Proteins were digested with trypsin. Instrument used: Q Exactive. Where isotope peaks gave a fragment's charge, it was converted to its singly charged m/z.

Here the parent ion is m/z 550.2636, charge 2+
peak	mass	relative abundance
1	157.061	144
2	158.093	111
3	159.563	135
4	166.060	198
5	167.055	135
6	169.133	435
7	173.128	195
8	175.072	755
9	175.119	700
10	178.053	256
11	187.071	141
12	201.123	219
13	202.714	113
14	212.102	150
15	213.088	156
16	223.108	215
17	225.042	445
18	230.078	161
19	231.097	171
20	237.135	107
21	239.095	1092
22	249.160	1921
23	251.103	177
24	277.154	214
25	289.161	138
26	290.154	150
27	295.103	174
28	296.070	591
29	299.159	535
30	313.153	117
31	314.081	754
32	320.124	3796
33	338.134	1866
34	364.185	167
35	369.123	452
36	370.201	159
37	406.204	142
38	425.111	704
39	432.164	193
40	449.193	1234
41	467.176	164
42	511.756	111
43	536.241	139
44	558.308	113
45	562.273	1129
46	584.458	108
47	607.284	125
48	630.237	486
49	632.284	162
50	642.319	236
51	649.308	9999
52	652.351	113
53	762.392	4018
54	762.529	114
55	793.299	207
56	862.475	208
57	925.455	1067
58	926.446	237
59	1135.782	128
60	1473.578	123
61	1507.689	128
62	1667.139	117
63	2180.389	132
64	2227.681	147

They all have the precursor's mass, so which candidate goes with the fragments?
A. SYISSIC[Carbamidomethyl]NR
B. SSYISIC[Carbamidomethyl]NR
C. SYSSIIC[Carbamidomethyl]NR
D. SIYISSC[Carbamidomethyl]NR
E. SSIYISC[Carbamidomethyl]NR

B, namely SSYISIC[Carbamidomethyl]NR.

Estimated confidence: very high
Matched peaks: 157.061: b(2)-H2O; 158.093: y(1)-NH3; 173.128: internal IS-CO; 175.072: b(2); 175.119: y(1); 201.123: internal IS; 223.108: internal SY-CO; 249.160: internal YI-CO; 251.103: internal SY; 277.154: internal YI; 289.161: y(2); 320.124: b(3)-H2O; 338.134: b(3); 364.185: internal SYI; 432.164: y(3)-NH3; 449.193: y(3); 562.273: y(4); 632.284: y(5)-NH3; 649.308: y(5); 762.392: y(6); 925.455: y(7)